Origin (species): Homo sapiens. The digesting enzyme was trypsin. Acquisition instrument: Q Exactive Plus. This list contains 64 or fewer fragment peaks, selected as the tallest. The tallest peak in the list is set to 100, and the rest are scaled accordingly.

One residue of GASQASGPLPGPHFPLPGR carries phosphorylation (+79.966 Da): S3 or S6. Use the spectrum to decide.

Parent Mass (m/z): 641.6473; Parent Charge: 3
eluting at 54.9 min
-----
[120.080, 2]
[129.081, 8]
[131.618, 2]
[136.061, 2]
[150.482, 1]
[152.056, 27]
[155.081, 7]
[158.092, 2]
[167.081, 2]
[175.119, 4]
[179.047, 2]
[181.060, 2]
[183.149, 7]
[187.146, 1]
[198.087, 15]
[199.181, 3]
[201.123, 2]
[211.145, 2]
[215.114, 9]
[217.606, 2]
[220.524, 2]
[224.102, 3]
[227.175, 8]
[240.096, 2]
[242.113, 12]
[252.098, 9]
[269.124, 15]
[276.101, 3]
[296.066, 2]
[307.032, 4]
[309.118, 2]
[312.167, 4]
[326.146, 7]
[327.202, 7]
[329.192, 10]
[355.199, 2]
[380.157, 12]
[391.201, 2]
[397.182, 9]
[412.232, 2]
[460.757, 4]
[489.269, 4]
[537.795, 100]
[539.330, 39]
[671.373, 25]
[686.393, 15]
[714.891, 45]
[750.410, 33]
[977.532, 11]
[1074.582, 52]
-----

Placement on S3 fits b3 at 296.066, y14 2+ at 714.891 and y15 2+ at 750.410; placement on S6 does not. Site = S3; peptide = GAS[Phospho]QASGPLPGPHFPLPGR.

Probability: 0.99
Fragment ions: y1 = 175.119, y3 = 329.192, y5 = 539.330, y6 = 686.393, y7 2+ = 412.232, y8 2+ = 460.757, y9 = 977.532, y9 2+ = 489.269, y10 = 1074.582, y10 2+ = 537.795, y13 2+ = 671.373, y14 2+ = 714.891, y15 2+ = 750.410, b3 = 296.066, y1-NH3 = 158.092, y2-NH3 = 215.114, y3-NH3 = 312.167, b3-H3PO4 = 198.087, b4-H3PO4 = 326.146, b5-H3PO4 = 397.182, internal GP = 155.081, internal PL-CO = 183.149, internal PL = 211.145, internal SGP-H2O = 224.102, internal SGP = 242.113, internal SGPL = 355.199, immonium F = 120.080